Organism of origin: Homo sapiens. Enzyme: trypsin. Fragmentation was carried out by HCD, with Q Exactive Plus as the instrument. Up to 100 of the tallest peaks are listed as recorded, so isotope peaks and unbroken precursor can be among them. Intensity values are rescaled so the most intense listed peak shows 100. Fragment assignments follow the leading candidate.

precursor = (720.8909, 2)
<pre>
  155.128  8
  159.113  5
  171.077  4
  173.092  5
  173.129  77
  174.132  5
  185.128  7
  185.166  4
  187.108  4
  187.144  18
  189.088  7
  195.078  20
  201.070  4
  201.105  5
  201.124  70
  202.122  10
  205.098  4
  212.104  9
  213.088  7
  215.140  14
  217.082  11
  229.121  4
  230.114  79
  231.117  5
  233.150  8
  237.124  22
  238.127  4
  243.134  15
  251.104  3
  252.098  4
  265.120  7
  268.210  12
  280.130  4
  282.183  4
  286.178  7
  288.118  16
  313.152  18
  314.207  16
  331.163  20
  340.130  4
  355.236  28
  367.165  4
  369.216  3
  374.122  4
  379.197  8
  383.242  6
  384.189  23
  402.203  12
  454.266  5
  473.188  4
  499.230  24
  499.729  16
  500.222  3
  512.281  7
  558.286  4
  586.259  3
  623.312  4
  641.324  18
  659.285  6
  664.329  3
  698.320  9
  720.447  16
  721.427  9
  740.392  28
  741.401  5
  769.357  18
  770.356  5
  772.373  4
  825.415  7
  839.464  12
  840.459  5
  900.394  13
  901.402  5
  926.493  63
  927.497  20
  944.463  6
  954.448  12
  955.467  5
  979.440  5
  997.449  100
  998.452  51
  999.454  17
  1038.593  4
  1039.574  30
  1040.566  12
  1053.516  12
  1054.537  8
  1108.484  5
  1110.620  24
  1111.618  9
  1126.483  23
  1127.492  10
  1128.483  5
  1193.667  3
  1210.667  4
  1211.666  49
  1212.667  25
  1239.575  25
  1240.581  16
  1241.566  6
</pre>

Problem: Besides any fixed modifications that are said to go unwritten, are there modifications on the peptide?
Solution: Yes. To report: a heavy SILAC label on K13.

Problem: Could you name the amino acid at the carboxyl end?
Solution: It is lysine (K).

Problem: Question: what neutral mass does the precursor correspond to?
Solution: 1439.767 Da, obtained as 2 × (m/z − 1.00728).

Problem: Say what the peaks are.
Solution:
ion	m/z
y1	155.128
y2	268.210
y3	383.242
y4	512.281
y5	641.324
y6	740.392
y7	839.464
y8	926.493
y9	1039.574
y10	1110.620
y11	1211.666
b2	230.114
b3	331.163
b4	402.203
y5-H2O	623.312
y11-H2O	1193.667
b2-H2O	212.104
b2-NH3	213.088
b3-H2O	313.152
b4-H2O	384.189
a2	202.122
internal TAI	286.178
internal EED	374.122
internal VEED	473.188
b2 iso1	231.117
y6 iso1	741.401
y8 iso1	927.497
y10 iso1	1111.618
y11 iso1	1212.667

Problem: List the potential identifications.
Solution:
- TQTAISVVEEDLK(+8.01) [0.99]

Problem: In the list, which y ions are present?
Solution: y1, y2, y3, y4, y5, y6, y7, y8, y9, y10 and y11.

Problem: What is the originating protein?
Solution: Transport and Golgi organization protein 1 homolog (MIA3, Q5JRA6), residues 1460 to 1472.

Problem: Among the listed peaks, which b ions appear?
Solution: b2, b3 and b4.